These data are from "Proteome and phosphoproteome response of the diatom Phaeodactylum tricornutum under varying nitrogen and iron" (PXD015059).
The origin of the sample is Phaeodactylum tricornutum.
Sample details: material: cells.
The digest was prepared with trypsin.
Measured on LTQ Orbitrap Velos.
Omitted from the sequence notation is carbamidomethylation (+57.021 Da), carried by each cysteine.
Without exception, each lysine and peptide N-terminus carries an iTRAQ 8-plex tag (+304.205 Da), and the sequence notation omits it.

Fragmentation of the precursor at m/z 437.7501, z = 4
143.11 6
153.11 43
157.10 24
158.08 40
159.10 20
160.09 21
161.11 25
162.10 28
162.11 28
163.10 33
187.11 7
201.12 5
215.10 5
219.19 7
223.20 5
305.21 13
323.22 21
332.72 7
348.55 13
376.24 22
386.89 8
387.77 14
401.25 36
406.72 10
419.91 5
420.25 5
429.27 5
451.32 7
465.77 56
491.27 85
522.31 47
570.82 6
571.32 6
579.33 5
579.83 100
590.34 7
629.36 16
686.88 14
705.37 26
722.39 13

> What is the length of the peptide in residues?
It has 10 residues.

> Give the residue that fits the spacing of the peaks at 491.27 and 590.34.
The interval measures 99.07 and matches valine (V), residue mass 99.07.

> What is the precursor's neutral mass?
1746.971 Da, obtained as 4 × (m/z − 1.00728).

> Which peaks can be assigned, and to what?
| m/z | ion |
|---|---|
| 451.32 | y1 |
| 332.72 | y3++ |
| 401.25 | y4++ |
| 465.77 | y5++ |
| 522.31 | y6++ |
| 348.55 | y6+++ |
| 579.83 | y7++ |
| 386.89 | y7+++ |
| 629.36 | y8++ |
| 419.91 | y8+++ |
| 686.88 | y9++ |
| 376.24 | b1 |
| 491.27 | b2 |
| 590.34 | b3 |
| 705.37 | b4 |
| 570.82 | y7-H2O++ |
| 187.11 | DV-CO internal |
| 215.10 | DV internal |
| 305.21 | whole tag |
| 420.25 | y8+++ isotope |
| 571.32 | y7-H2O++ isotope |

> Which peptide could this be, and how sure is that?
ADVDIEHGRK
Confidence: confident, 99%